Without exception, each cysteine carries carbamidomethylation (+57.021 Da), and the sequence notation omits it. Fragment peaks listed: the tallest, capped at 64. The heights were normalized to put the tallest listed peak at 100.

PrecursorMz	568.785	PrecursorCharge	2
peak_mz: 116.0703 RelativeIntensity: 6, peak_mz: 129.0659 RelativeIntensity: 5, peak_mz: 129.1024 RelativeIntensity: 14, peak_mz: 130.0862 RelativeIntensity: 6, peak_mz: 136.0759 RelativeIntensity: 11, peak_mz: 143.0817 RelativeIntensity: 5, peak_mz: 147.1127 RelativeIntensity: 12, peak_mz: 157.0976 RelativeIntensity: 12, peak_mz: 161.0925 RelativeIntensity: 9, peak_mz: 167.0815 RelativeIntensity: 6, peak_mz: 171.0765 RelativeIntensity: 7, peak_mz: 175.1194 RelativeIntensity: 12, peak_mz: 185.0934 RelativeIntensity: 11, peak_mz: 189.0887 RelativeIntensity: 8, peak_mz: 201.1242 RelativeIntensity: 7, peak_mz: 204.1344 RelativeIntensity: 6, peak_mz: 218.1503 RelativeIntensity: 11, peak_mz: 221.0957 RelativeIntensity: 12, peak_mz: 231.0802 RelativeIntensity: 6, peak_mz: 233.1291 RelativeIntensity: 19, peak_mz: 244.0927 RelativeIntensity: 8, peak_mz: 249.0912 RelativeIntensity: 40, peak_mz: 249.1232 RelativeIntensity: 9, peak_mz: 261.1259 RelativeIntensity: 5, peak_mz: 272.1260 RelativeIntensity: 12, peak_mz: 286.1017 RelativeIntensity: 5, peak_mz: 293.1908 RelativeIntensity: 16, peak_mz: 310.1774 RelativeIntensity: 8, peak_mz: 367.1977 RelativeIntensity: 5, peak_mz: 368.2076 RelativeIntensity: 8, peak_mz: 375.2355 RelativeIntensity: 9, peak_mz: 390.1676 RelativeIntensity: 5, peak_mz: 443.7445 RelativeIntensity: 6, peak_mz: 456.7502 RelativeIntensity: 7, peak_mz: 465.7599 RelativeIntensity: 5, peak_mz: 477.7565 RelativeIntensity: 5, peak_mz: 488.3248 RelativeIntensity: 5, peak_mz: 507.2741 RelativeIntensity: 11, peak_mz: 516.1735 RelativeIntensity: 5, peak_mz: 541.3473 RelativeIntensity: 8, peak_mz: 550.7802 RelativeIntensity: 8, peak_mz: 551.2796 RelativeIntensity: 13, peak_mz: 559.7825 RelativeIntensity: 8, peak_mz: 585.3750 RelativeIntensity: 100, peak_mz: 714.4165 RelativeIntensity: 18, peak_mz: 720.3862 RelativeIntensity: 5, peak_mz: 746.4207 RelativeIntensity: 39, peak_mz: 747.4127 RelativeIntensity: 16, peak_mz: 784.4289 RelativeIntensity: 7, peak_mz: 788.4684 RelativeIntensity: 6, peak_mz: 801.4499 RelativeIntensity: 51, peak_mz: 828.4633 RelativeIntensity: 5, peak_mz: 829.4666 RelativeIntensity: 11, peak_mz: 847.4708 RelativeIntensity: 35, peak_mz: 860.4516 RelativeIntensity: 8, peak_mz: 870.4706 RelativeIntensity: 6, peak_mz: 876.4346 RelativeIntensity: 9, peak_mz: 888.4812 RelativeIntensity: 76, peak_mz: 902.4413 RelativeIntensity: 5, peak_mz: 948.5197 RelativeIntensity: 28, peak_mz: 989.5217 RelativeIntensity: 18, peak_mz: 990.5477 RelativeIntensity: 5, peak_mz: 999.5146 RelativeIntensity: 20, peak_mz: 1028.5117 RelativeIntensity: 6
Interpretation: M[Oxidation]TSSEPLSIR [confident, 99%]
Monoisotopic mass: 1135.5543 Da | Bond coverage: 8 of 9 | Protein's organism: Caenorhabditis elegans | Precursor neutral mass: 1135.555 Da | Stretches of unproven order: S8-I9
Interpreted peaks: internal TS-CO at 161.0925, internal TS-H2O at 171.0765, y1 at 175.1194, b2-CH4SO at 185.0934, internal TS at 189.0887, internal LS at 201.1242, a2 at 221.0957, b2-H2O at 231.0802, b2 at 249.0912, b3-CH4SO at 272.1260, y5^2+ at 293.1908, y3 at 375.2355, y4 at 488.3248, precursor-H2O^2+ at 559.7825, y5 at 585.3750, y6 at 714.4165, y7-NH3 at 784.4289, y7 at 801.4499, y8-H2O at 870.4706, y8 at 888.4812, y9 at 989.5217

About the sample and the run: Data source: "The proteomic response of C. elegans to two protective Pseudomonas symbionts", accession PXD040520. Taxonomy: Caenorhabditis elegans. The study asks how two protective Pseudomonas isolates from the natural C. elegans microbiota change the host proteome. Wild-type worms were raised on peptone-free medium plates with lawns of P. lurida MYb11, P. fluorescens MYb115 or the control E. coli OP50, and were harvested as young adults, with four biological replicates per diet. Conditions of this sample: material: whole body; genotype: wild type; treatment: Escherichia coli OP50 (control); time: 12 h post L4 (young adult); medium: peptone-free medium plates. The protein sample was treated with trypsin for digestion. Instrument: Orbitrap Fusion Lumos (fragmentation by HCD).